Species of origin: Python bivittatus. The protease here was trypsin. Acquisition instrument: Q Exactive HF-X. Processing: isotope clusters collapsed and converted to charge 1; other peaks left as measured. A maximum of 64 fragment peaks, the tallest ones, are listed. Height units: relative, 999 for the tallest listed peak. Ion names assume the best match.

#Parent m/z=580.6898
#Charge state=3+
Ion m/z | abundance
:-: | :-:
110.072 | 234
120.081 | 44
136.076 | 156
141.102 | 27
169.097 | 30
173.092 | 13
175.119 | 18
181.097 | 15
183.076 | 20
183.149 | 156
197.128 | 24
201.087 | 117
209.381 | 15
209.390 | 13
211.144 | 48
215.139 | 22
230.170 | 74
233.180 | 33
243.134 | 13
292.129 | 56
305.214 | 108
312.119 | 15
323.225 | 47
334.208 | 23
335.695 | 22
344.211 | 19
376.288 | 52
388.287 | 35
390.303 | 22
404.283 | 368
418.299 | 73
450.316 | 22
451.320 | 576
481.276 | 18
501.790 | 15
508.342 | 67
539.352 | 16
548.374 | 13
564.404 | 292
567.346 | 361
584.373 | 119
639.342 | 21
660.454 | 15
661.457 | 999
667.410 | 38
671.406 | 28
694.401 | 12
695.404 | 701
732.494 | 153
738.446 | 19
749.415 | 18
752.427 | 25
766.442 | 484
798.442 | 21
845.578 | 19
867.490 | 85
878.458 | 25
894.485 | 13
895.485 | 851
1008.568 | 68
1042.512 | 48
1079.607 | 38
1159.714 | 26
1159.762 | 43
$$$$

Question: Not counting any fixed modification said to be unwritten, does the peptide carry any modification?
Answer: Yes, this peptide carries a TMTpro tag on the N-terminus and a TMTpro tag on K10.

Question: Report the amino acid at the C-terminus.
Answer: Lysine [K].

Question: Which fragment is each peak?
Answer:
  451.32 y1
  564.40 y2
  661.46 y3
  732.49 y4
  845.58 y5
  404.28 b1
  567.35 b2
  695.40 b3
  766.44 b4
  895.49 b5
  1008.57 b6
  1079.61 b7
  749.42 b4-NH3
  878.46 b5-NH3
  376.29 a1
  539.35 a2
  667.41 a3
  738.45 a4
  867.49 a5
  141.10 int(AP-CO)
  169.10 int(AP)
  173.09 int(AE-CO)
  183.08 int(AE-H2O)
  183.15 int(PL-CO)
  201.09 int(AE)
  211.14 int(PL)
  215.14 int(EI-CO)
  243.13 int(EI)
  292.13 int(YQ)
  136.08 Y immonium
  305.21 intact tag

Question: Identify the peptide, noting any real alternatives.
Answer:
1) [TMTpro]-VYQAEIAPLK[TMTpro], 99%

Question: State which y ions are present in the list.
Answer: y1, y2, y3, y4 and y5.

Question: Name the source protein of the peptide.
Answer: Dystrophin-like (LOC103063157, A0A9F2RCJ1), residues 131 to 140.

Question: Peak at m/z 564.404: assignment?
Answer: The signal at m/z 564.404 corresponds to y2, namely the last 2 residues (LK), charge 1+.